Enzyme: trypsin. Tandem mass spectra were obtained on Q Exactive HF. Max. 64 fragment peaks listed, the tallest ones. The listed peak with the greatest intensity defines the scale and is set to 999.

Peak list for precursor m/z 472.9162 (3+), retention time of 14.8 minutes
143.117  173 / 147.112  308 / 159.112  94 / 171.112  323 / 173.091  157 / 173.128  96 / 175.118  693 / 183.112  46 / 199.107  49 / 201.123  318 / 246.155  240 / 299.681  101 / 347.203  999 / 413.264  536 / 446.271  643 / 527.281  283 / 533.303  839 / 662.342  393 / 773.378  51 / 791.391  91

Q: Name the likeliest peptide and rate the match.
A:
  ATKEPVEESVTAR, 99%

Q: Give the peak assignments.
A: 173.091: b(2); 173.128: internal-VT-CO; 175.118: y(1); 183.112: internal-VT-H2O; 201.123: internal-VT; 246.155: y(2); 347.203: y(3); 446.271: y(4); 527.281: b(5); 533.303: y(5); 662.342: y(6); 773.378: y(7)-H2O; 791.391: y(7)

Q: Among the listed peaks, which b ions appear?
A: b2 and b5.

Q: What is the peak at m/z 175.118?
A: For m/z 175.118, the assignment is y(1): the last residue (R), charge 1+.